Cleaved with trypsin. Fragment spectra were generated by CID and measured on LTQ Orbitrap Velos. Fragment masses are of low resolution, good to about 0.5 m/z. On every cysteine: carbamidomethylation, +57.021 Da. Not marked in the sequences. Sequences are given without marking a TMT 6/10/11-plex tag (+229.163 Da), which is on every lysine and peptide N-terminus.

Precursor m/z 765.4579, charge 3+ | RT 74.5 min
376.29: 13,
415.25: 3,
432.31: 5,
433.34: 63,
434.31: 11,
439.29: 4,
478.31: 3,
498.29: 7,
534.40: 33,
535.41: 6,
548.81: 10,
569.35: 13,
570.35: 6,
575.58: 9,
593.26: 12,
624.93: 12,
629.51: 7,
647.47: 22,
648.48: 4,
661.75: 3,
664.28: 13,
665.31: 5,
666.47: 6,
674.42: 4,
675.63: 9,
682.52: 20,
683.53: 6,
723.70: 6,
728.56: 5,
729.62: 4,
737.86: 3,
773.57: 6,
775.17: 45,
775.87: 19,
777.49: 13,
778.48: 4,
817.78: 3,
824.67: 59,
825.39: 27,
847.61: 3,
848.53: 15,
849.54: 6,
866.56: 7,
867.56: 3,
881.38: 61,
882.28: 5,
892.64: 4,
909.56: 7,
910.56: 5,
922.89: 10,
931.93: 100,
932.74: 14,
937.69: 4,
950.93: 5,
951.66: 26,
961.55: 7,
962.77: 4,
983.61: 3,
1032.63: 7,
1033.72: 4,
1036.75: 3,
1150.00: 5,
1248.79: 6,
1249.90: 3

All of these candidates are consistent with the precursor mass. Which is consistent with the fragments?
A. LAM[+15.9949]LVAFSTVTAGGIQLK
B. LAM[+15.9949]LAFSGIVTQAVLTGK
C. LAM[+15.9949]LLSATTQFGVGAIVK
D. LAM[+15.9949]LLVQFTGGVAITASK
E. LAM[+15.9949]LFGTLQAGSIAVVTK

B, LAM[+15.9949]LAFSGIVTQAVLTGK. Matched b and y ions per candidate: 4 for A, 13 for B, 6 for C, 5 for D and 5 for E.

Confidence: 0.99
Fragment matches: 376.29 (y1) | 433.34 (y2) | 434.31 (y2 iso1) | 534.40 (y3) | 535.41 (y3 iso1) | 575.58 (b9(2+)) | 624.93 (b10(2+)) | 629.51 (y4-18) | 647.47 (y4) | 648.48 (y4 iso1) | 674.42 (b4) | 675.63 (b11(2+)) | 728.56 (y5-18) | 775.17 (b13(2+)) | 775.87 (y13(2+)) | 824.67 (b14(2+)) | 881.38 (b15(2+)) | 892.64 (b6) | 922.89 (b16-18(2+)) | 931.93 (b16(2+)) | 961.55 (b7-18) | 1036.75 (b8) | 1248.79 (b10) | 1249.90 (b10 iso1)